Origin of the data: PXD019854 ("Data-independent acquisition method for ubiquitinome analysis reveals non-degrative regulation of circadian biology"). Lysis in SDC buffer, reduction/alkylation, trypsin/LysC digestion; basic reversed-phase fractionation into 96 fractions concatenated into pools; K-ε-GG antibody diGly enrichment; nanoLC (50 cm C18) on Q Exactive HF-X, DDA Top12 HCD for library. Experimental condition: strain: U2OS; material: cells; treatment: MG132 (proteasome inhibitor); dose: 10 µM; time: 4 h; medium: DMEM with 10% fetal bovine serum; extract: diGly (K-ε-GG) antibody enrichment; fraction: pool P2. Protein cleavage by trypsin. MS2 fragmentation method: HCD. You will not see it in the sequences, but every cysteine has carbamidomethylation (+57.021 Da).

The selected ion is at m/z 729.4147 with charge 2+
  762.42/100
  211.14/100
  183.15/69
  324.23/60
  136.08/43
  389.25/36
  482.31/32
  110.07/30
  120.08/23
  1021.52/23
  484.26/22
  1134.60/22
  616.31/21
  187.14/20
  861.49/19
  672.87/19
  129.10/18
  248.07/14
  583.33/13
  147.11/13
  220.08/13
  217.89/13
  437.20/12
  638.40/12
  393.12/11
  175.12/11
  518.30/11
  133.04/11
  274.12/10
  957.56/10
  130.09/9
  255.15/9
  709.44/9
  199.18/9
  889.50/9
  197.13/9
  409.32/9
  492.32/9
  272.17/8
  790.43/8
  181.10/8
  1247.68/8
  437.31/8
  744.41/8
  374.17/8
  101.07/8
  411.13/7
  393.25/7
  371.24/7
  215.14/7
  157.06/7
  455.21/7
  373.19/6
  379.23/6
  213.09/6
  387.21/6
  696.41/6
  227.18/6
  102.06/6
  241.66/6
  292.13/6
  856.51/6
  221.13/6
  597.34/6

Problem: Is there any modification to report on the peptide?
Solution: Yes, namely a diglycine remnant of ubiquitin on K10.

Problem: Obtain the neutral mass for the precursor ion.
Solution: It comes to 1456.815 Da, via (m/z − 1.00728) × 2.

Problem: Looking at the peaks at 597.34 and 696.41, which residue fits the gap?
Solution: The match is valine (V): gap 99.07, residue mass 99.07.

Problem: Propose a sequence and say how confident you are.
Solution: IPLLCVPFEK[+114.0429]K
Estimated probability: 0.99

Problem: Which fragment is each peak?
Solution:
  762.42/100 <y5>
  211.14/100 <b2>
  183.15/69 <a2>
  324.23/60 <b3>
  136.08/43 <?>
  389.25/36 <y2>
  482.31/32 <?>
  110.07/30 <?>
  120.08/23 <immonium F>
  1021.52/23 <y7>
  484.26/22 <int PLLC>
  1134.60/22 <y8>
  616.31/21 <int PFEK[+114.0429]>
  187.14/20 <?>
  861.49/19 <y6>
  672.87/19 <y10++>
  129.10/18 <y1-H2O>
  248.07/14 <?>
  583.33/13 <int PLLCV>
  147.11/13 <y1>
  220.08/13 <?>
  217.89/13 <?>
  437.20/12 <?>
  638.40/12 <?>
  393.12/11 <?>
  175.12/11 <?>
  518.30/11 <y3>
  133.04/11 <immonium C(cam)>
  274.12/10 <int LC>
  957.56/10 <?>
  130.09/9 <y1-NH3>
  255.15/9 <?>
  709.44/9 <?>
  199.18/9 <int LL-CO>
  889.50/9 <?>
  197.13/9 <int VP>
  409.32/9 <a4>
  492.32/9 <?>
  272.17/8 <?>
  790.43/8 <?>
  181.10/8 <?>
  1247.68/8 <y9>
  437.31/8 <b4>
  744.41/8 <y5-H2O>
  374.17/8 <int PFE>
  101.07/8 <?>
  411.13/7 <?>
  393.25/7 <?>
  371.24/7 <y2-H2O>
  215.14/7 <?>
  157.06/7 <?>
  455.21/7 <?>
  373.19/6 <int LCV>
  379.23/6 <?>
  213.09/6 <?>
  387.21/6 <int LLC>
  696.41/6 <b6>
  227.18/6 <int LL>
  102.06/6 <immonium E>
  241.66/6 <?>
  292.13/6 <?>
  856.51/6 <?>
  221.13/6 <?>
  597.34/6 <b5>

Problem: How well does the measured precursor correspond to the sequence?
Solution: Since the calculated m/z is 729.4129, the error works out to +2.5 ppm.

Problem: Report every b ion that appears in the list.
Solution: b2, b3, b4, b5 and b6.